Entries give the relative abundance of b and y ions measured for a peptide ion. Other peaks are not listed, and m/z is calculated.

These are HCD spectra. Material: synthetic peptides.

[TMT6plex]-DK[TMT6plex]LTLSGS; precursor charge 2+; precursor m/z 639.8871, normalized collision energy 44
106.050 = 100 (y1); 163.071 = 110 (y2); 250.103 = 40 (y3); 345.197 = 999 (b1); 458.797 = 849 (b4^2+)
515.339 = 180 (b5^2+); 558.855 = 90 (b6^2+); 587.366 = 60 (b7^2+); 702.455 = 90 (b2); 815.539 = 40 (b3)
916.587 = 50 (b4); 934.577 = 70 (y7)

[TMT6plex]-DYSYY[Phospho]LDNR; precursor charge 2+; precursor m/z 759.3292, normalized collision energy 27
175.119 = 70 (y1); 289.162 = 999 (y2); 345.197 = 140 (b1); 404.189 = 30 (y3); 508.260 = 70 (b2)
595.292 = 40 (b3); 758.356 = 60 (b4); 923.366 = 20 (y6); 1001.385 = 40 (b5); 1010.398 = 40 (y7)
1114.470 = 40 (b6); 1173.461 = 70 (y8); 1229.496 = 549 (b7); 1343.539 = 30 (b8)

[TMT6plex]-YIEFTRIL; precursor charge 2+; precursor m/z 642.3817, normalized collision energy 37
132.102 = 100 (y1); 245.186 = 140 (y2); 393.234 = 619 (b1); 401.287 = 80 (y3); 502.335 = 60 (y4)
506.318 = 450 (b2); 520.292 = 999 (b6^2+); 576.834 = 120 (b7^2+); 635.360 = 989 (b3); 649.403 = 390 (y5)
778.446 = 250 (y6); 782.429 = 470 (b4); 883.476 = 230 (b5); 891.530 = 370 (y7)